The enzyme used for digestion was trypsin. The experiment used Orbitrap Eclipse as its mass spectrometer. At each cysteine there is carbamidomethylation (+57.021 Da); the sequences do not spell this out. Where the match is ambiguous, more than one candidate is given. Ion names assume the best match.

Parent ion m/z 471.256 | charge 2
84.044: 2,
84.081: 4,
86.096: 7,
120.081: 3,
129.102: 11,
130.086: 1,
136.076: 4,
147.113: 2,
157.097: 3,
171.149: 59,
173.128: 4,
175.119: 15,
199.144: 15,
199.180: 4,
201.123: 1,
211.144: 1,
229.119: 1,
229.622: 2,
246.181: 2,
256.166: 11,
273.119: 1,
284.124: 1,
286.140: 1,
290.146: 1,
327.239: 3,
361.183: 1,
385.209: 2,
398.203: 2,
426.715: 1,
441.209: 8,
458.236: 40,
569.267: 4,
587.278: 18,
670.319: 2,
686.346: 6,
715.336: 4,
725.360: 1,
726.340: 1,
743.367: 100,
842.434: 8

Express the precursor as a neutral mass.
940.497 Da, i.e. (m/z − 1.00728) × 2.

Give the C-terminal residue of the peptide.
The residue is arginine (R).

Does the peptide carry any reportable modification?
None.

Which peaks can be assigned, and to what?
ion	m/z
y(1)	175.12
y(2)	290.15
y(3)	361.18
y(4)	458.24
y(4)++	229.62
y(5)	587.28
y(6)	686.35
y(7)	743.37
y(8)	842.43
b(2)	199.14
b(3)	256.17
y(2)-NH3	273.12
y(4)-NH3	441.21
y(5)-H2O	569.27
y(7)-H2O	725.36
y(7)-NH3	726.34
a(2)	171.15
VG-CO internal	129.10
VG internal	157.10
VE-CO internal	201.12
VE internal	229.12
PAD internal	284.12
GVE internal	286.14
VGVE internal	385.21
Imm-E-H2O	84.04

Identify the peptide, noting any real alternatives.
VVGVEPADR
Chance of being right: 99%
Close rivals: n/a

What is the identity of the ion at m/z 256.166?
The peak at m/z 256.166 is b(3): the first 3 residues (VVG), charge 1+.

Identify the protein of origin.
Cysteine synthase (KIW84_032860, A0A9D5B2F3, Pisum sativum), residues 270 to 278.